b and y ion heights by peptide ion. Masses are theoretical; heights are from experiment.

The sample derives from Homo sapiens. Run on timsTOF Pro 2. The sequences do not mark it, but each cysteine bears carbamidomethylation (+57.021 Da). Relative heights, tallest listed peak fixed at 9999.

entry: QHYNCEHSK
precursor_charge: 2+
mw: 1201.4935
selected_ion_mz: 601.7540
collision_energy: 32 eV
mz: [266.1248, 371.2037, 429.1881, 500.2463, 660.2770, 774.3199, 937.3832]
relInt: [6342, 9999, 2683, 5488, 4267, 1219, 3779]
label: ["b2", "y3", "b3", "y4", "y5", "y6", "y7"]

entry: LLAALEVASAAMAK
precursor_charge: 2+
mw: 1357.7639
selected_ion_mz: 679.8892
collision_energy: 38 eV
mz: [218.1499, 227.1754, 298.2125, 349.1904, 369.2496, 420.2275, 491.2646, 578.2966, 611.3763, 649.3338, 710.4447, 748.4022, 877.4448, 990.5289, 1061.5659, 1132.6030]
relInt: [4184, 6327, 2654, 6835, 2551, 2245, 2245, 2856, 1020, 5610, 1122, 9999, 3264, 2245, 1020, 2142]
label: ["y2", "b2", "b3", "y3", "b4", "y4", "y5", "y6", "b6", "y7", "b7", "y8", "y9", "y10", "y11", "y12"]

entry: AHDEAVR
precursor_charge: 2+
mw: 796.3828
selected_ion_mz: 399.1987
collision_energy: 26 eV
mz: [209.1033, 324.1302, 345.2245, 453.1729, 474.2671, 524.2100, 589.2940, 623.2784, 726.3529]
relInt: [2132, 1232, 3176, 1896, 6684, 2417, 9999, 1138, 1327]
label: ["b2", "b3", "y3", "b4", "y4", "b5", "y5", "b6", "y6"]

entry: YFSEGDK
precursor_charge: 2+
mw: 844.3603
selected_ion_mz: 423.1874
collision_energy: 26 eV
mz: [262.1397, 311.1390, 319.1612, 398.1711, 448.2038, 535.2358, 682.3043]
relInt: [2732, 1975, 1261, 2269, 2395, 9999, 6049]
label: ["y2", "b2", "y3", "b3", "y4", "y5", "y6"]

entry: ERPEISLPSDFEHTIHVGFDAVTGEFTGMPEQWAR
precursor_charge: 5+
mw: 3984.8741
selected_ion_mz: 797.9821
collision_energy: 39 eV
mz: [356.6848, 393.6983, 432.2354, 512.2463, 560.2939, 562.7828, 611.7873, 625.3304, 689.3365, 712.3624, 769.3677, 786.3893, 819.8915, 825.4465, 944.9630, 971.4436, 974.4512, 1009.5313]
relInt: [4956, 5043, 1999, 1739, 3564, 2347, 4174, 4348, 4174, 3217, 9999, 9218, 1913, 2174, 4694, 2261, 2087, 1826]
label: ["b6(2+)", "y6(2+)", "y3", "b4", "y4", "b10(2+)", "y10(2+)", "b5", "y5", "b6", "b13(2+)", "y6", "b14(2+)", "b7", "b16(2+)", "y17(2+)", "y8", "b9"]

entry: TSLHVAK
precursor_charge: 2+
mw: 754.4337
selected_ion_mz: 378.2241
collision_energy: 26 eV
mz: [218.1499, 302.1711, 317.2183, 439.2299, 454.2773, 567.3613, 654.3933]
relInt: [3774, 4794, 6630, 1224, 9999, 2448, 6430]
label: ["y2", "b3", "y3", "b4", "y4", "y5", "y6"]